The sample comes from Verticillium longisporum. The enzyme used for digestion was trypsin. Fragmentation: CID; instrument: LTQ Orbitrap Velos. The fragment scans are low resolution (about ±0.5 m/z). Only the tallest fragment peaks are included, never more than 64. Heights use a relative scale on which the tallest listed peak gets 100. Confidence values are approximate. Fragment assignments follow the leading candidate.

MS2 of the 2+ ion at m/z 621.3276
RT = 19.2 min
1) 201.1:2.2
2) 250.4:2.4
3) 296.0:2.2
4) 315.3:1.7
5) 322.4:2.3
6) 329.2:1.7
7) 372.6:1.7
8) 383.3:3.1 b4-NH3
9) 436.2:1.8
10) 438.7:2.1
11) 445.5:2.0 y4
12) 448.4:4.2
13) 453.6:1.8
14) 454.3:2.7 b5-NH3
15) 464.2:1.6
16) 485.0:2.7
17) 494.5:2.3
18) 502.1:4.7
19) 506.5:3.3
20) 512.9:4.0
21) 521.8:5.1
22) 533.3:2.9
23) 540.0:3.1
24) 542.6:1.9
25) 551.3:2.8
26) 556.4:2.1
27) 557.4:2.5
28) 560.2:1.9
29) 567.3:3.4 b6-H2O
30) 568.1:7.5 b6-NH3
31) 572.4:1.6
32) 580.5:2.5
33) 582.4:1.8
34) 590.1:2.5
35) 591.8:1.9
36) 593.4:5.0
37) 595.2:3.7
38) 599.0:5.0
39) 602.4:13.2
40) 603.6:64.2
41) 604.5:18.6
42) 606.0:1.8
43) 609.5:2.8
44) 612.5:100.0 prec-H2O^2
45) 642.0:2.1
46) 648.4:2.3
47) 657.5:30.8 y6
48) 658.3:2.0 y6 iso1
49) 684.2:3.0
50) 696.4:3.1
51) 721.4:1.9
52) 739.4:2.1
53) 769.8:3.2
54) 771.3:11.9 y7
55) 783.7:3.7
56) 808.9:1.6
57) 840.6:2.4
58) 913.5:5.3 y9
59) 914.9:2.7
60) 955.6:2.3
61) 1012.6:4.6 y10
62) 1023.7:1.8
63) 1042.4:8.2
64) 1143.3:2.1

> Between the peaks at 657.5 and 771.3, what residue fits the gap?
Gap 113.8: asparagine (N), residue mass 114.0.

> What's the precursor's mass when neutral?
The neutral mass is 1240.641 Da, from (m/z − 1.00728) × 2.

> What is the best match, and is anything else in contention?
QTVAANPDLANK
How sure: very strong

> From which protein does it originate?
chitinase (BN1708_014869, A0A0G4M047), residues 1578 to 1589; number of other genes with the same peptide: 1.

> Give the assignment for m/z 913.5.
m/z 913.5 represents y9, namely the last 9 residues (AANPDLANK), charge 1+.

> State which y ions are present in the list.
y4, y6, y7, y9 and y10.